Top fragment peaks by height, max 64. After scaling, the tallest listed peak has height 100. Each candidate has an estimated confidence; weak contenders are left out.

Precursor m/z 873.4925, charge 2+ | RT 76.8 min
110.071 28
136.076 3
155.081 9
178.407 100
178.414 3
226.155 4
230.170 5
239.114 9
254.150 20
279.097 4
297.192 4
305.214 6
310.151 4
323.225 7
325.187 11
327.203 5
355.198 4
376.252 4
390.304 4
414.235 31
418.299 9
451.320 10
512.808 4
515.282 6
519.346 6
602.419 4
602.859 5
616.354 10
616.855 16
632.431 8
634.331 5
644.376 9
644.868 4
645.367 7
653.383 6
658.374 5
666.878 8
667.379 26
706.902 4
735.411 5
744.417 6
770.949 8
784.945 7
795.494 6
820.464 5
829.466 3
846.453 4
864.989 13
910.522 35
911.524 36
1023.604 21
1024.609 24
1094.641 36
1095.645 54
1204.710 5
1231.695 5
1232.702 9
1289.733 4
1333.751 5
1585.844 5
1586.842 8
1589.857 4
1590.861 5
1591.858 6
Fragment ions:
y5	414.235
y6 +T	515.282
b1 +(+304.21)-L	418.299
b2 +T	519.346
b3 +L	632.431
b4 +Y	795.494
b5 +D	910.522
b6 +I	1023.604
b7 +A	1094.641
b8 +H	1231.695
b8^2	616.354
b9^2 +T	666.878
y7-18	634.331
a1	390.304
internal PGV	254.150
internal AHT	310.151
internal PGVA	325.187
internal TPGV	355.198
immonium H	110.071
immonium Y	136.076
tag ion	305.214
b8^2 M+1	616.855
b5 M+1	911.524
b6 M+1	1024.609
Possible identities:
- (+304.21)-LTLYDIAHTPGVAA 99%
Formula: C74[13C]7H129N17[15N]2O23; Theoretical neutral mass: 1744.9684 Da; Bonds covered: 9 of 13; Source protein: Malate dehydrogenase, mitochondrial (MDH2, P40926); Organism: Homo sapiens; Observed mass: 1744.970 Da; Cleavage: one end was not made by the enzyme; Residues the ladder does not order: P10-A14

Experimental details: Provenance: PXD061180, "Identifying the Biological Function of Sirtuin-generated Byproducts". The sample material stems from Homo sapiens. Sample conditions: strain: HCT116; material: cell lysate; extract: soluble fraction after 48-58 °C heat gradient; multiplexed treatments: water control, O-acetyl-ADP-ribose, ADP-ribose, nicotinamide, NAD, AMP (1 mM each). Enzyme used for proteolysis: trypsin. Data were collected with HCD fragmentation on Orbitrap Fusion Lumos.